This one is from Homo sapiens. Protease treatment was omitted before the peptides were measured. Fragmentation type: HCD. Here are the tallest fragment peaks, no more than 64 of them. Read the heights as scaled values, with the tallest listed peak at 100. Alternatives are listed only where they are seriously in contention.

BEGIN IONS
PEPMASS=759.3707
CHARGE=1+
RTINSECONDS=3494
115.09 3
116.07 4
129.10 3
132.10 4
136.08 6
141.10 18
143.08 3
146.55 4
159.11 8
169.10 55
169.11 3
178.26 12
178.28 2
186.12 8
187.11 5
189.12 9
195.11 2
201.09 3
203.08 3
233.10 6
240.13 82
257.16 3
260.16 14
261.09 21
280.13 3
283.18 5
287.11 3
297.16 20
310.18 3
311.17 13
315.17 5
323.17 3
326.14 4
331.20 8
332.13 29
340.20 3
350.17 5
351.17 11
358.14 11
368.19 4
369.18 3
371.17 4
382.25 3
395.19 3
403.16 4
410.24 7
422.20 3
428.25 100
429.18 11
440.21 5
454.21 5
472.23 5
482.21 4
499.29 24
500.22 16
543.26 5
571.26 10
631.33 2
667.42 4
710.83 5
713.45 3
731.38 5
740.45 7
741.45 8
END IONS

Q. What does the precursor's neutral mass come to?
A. The calculation (m/z − 1.00728) × 1 returns 758.363 Da.

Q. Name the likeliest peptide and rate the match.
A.
  MEAPAAGL (0.99)

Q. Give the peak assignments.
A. 428.25 is y_5+, 240.13 is int APA, 332.13 is b_3+, 499.29 is y_6+, 261.09 is b_2+, 297.16 is int PAAG, 500.22 is b_5+, 260.16 is y_3+, 311.17 is int APAA, 429.18 is b_4+, 571.26 is b_6+, 189.12 is y_2+, 331.20 is y_4+, 233.10 is a_2+, 543.26 is a_6+, 132.10 is y_1+, 482.21 is b_5-H2O+, 369.18 is int EAPA

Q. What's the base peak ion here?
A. Ion: y_5+. m/z: 428.25. Corresponds to the last 5 residues (PAAGL), charge 1+.

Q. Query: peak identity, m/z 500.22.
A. m/z 500.22: b_5+, the first 5 residues (MEAPA), charge 1+.

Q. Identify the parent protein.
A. Dolichyl-diphosphooligosaccharide--protein glycosyltransferase subunit 1 (RPN1, P04843), residues 1 to 8.